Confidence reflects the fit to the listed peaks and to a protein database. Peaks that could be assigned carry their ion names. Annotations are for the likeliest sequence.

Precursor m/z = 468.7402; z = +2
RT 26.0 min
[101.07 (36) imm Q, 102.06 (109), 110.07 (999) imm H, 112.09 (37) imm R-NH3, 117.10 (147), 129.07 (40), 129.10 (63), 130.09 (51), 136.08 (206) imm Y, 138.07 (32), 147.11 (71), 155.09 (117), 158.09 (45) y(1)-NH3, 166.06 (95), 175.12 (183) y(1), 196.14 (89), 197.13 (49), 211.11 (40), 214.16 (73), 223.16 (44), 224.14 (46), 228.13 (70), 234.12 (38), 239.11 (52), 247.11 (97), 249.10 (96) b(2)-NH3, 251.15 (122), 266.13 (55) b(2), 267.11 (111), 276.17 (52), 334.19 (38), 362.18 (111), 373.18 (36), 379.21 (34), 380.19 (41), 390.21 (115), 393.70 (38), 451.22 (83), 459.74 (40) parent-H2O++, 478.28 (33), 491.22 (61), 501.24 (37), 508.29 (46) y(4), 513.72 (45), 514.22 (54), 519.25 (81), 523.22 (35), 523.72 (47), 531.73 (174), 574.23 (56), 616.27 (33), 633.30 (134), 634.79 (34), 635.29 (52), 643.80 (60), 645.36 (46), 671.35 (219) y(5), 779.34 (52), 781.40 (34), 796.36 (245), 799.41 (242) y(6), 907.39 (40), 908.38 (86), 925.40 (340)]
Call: HQYLGYR
P(correct): 98%
Molecular formula: C43H61N13O11
Theoretical neutral mass: 935.4613 Da
Error: +4.8 ppm
Cleavages seen: 4 of 6
Protein match: Nucleoporin p58/p45 isoform X1 (nup58, A0AC58IQ05)
Residues: 421-427
Organism: Danio rerio
Neutral mass: 935.466 Da
Further peaks fit a co-eluting peptide: VQIHEYNENTR, charge 3, m/z 468.23; its peaks: b(2) (228.13) | y(2) (276.17) | y(3) (390.21) | b(4) (478.28) | y(4) (519.25) | y(5) (633.30) | y(6) (796.36) | y(7) (925.40)

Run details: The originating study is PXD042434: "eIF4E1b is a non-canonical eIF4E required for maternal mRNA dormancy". The sample analysed here came from Danio rerio. Proteolysis: trypsin. Fragmentation: HCD.